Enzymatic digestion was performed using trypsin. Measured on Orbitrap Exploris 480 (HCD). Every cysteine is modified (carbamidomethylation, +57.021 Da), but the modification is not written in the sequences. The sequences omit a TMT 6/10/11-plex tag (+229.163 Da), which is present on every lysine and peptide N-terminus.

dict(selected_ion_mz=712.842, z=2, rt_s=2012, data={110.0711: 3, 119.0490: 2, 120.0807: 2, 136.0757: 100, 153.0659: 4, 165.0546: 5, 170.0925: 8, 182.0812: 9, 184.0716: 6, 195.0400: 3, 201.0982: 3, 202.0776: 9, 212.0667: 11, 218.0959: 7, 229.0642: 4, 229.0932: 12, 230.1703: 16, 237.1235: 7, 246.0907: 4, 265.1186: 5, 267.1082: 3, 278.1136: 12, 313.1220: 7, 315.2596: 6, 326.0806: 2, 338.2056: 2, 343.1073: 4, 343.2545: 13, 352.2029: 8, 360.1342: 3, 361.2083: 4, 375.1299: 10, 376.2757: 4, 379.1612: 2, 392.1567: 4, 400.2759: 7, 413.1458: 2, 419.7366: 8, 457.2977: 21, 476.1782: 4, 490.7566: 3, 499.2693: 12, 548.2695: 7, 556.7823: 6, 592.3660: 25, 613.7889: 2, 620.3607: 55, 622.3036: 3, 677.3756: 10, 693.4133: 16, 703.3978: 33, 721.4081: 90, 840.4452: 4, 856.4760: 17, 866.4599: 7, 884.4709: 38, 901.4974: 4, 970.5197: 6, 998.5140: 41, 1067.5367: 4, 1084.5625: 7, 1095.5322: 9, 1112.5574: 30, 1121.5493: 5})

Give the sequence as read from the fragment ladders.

Precursor: m/z 712.842; charge: 2+; neutral mass: 1423.669 Da.

b series, N-terminal end first, starting from the mass of a proton (1.007):
b1 343.2545: +342.2472 = L/I with the terminal +229.16
b2 400.2759: +57.0214 = G
b3 457.2977: +57.0218 = G
b4 620.3607: +163.0630 = Y
b5 721.4081: +101.0474 = T
b6 884.4709: +163.0628 = Y
b7 998.5140: +114.0431 = N
b8 1112.5574: +114.0434 = N
Beyond the last b ion, up to the whole peptide (MH+, less water): 294.11 = a mass that would fit F + M(+15.99), or M + Y

That gives LGGYTYNN[294.11 Da]; these steps do not settle the rest. I and L are not distinguished.

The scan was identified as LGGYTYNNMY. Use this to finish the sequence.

294.11 = MY (calculated 294.104)
Peptide mass: 1423.664 Da (calculated).

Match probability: 0.99
What each peak is: imm. Y = 136.0757 | y1 = 182.0812 | internal-NN-CO = 201.0982 | internal-NM-CO = 218.0959 | internal-NN = 229.0932 | tag ion = 230.1703 | internal-YT-CO = 237.1235 | internal-NM = 246.0907 | internal-YT = 265.1186 | internal-YN = 278.1136 | y2 = 313.1220 | a1 = 315.2596 | b1 = 343.2545 | internal-NNM = 360.1342 | internal-TYN = 379.1612 | internal-YNN = 392.1567 | b2 = 400.2759 | b3 = 457.2977 | a4 = 592.3660 | b4 = 620.3607 | a5 = 693.4133 | b5-H2O = 703.3978 | b5 = 721.4081 | a6 = 856.4760 | b6-H2O = 866.4599 | b6 = 884.4709 | a7 = 970.5197 | b7 = 998.5140 | a8 = 1084.5625 | b8-NH3 = 1095.5322 | b8 = 1112.5574